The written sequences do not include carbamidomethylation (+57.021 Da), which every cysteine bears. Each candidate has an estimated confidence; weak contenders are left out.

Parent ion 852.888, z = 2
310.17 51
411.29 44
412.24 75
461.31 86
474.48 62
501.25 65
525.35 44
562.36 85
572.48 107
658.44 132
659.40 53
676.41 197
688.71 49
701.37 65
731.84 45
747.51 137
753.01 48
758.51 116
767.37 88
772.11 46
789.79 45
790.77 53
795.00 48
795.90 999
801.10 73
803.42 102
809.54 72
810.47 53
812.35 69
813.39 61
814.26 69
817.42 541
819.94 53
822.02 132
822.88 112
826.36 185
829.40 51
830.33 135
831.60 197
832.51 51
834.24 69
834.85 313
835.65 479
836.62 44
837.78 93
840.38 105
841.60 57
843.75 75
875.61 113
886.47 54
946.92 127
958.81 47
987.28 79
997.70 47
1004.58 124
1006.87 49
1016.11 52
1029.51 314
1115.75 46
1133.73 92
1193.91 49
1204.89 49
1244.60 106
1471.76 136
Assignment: [+43.0058]-QAEEAEEQANTNLSK
How sure: strong, 90%
Also possible: none found
Molecular formula: C67H109N21O31 | Explained intensity: 28% | Bond coverage: 11 of 14 | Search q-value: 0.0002 | Residues the ladder does not order: N12-L13, S14-K15
Peak assignments: y4 at 461.31 | y5 at 562.36 | y6 at 676.41 | y7 at 747.51 | y8 at 875.61 | y9 at 1004.58 | y10 at 1133.73 | y13++ at 731.84 | y14++ at 767.37 | b4 at 501.25 | b6 at 701.37 | b7 at 830.33 | b9 at 1029.51 | b11 at 1244.60 | b13 at 1471.76 | y14-H2O++ at 758.51 | b7-H2O at 812.35 | y6-H2O or y12-H2O++ at 658.44

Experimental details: This sample is of Mus musculus origin. The proteins underwent trypsin digestion. Note that the instrument was LTQ Orbitrap Elite. Low-resolution MS/MS; allow 0.5 m/z on fragment masses.